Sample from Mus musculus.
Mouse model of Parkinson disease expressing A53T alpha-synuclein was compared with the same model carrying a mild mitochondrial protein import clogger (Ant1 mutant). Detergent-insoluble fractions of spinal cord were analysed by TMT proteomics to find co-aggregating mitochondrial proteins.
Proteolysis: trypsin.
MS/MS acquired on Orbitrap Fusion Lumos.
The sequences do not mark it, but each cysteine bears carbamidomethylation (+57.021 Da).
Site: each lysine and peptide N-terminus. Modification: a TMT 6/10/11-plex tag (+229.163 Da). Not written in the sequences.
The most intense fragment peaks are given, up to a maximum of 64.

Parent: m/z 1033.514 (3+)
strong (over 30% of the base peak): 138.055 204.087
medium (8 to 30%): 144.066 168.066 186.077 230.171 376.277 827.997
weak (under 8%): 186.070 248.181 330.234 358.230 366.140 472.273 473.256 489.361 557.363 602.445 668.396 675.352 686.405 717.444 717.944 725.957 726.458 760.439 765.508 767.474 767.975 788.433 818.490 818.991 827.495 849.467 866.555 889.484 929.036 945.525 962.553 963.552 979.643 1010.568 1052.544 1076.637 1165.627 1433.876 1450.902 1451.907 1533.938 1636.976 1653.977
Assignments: 376.277 [y1 +K], 489.361 [y2 +L], 602.445 [y3 +L], 765.508 [y4 +Y], 866.555 [y5 +T], 979.643 [y6 +I], 358.230 [b1 +Q], 472.273 [b2 +N], 686.405 [b4 +IT], 849.467 [b5 +Y], 962.553 [b6 +L], 668.396 [b4-18], 945.525 [b6-17], 330.234 [a1], 557.363 [a3], 138.055 [HexNAc fragment oxonium], 144.066 [HexNAc fragment oxonium], 168.066 [HexNAc-2H2O oxonium], 186.077 [HexNAc-H2O oxonium], 204.087 [HexNAc oxonium], 366.140 [HexHexNAc oxonium], 725.957 [Y0^2], 827.495 [Y1^2], 929.036 [Y2^2], 1450.902 [Y0], 1653.977 [Y1], 230.171 [tag ion], 726.458 [Y0^2 13C], 827.997 [Y1^2 13C], 1451.907 [Y0 13C]
Best candidate: QNITYLLK plus an N-glycan near 1648 Da; its composition is open
ID confidence: 90%